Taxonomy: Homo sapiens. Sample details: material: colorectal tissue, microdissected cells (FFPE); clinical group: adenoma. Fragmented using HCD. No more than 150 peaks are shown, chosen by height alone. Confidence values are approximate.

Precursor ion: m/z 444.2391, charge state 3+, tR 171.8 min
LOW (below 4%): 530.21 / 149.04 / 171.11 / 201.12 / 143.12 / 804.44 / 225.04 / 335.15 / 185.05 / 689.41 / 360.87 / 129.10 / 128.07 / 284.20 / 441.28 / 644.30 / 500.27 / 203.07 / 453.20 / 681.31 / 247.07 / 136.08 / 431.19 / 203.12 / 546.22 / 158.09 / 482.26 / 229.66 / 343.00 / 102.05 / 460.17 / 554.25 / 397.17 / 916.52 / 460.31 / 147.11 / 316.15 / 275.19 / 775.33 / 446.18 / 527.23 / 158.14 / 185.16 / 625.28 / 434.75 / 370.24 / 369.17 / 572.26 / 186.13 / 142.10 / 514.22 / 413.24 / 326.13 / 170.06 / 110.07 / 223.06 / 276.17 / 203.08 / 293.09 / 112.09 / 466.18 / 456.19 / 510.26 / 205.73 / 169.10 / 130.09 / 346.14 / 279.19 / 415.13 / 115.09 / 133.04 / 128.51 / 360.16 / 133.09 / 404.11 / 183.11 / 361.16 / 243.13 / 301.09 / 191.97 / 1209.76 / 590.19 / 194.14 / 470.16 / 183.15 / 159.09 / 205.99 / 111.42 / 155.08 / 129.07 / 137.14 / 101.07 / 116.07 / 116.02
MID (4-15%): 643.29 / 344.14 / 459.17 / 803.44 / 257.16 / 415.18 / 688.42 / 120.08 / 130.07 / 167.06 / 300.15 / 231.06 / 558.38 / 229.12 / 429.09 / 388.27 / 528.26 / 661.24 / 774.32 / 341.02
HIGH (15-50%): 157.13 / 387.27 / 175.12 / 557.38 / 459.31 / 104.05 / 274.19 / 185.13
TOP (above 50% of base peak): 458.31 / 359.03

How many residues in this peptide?
Number of residues: 12.

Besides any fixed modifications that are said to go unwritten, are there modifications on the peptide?
No.

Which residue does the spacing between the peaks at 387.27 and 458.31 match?
Gap: 71.04 | Match: alanine (A) | Residue mass: 71.04

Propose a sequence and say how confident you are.
ALDDLDMVAIVR
Confidence: 99%

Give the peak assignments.
y4	458.31
a2	157.13
y3	387.27
y1	175.12
y5	557.38
y4 M+1	459.31
imm. M	104.05
y2	274.19
b2	185.13
b6	643.29
int LDD	344.14
int DDLD	459.17
y7	803.44
y2-NH3	257.16
b4	415.18
y6	688.42
b3	300.15
int DD	231.06
y5 M+1	558.38
int LD	229.12
y3 M+1	388.27
b5	528.26
int VA	171.11
int LD-CO	201.12
int VA-CO	143.12
y6 M+1	689.41
int VAI	284.20
y4-NH3	441.28
b6 M+1	644.30
a5	500.27
int DD-CO	203.07
int DM	247.07
y1-NH3	158.09
y4++	229.66
int DDLD M+1	460.17
b4-H2O	397.17
y8	916.52
y4 M+2	460.31
y2 M+1	275.19
a2 M+1	158.14
b6-H2O	625.28
y3-NH3	370.24
b2 M+1	186.13
imm. R-NH3	112.09
b5-H2O	510.26
y5++	279.19
int LDM	360.16
y3++	194.14

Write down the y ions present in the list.
y1, y2, y3, y4, y5, y6, y7 and y8.

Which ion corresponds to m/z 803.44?
Peak at m/z 803.44, assigned y7: the last 7 residues (DMVAIVR), charge 1+.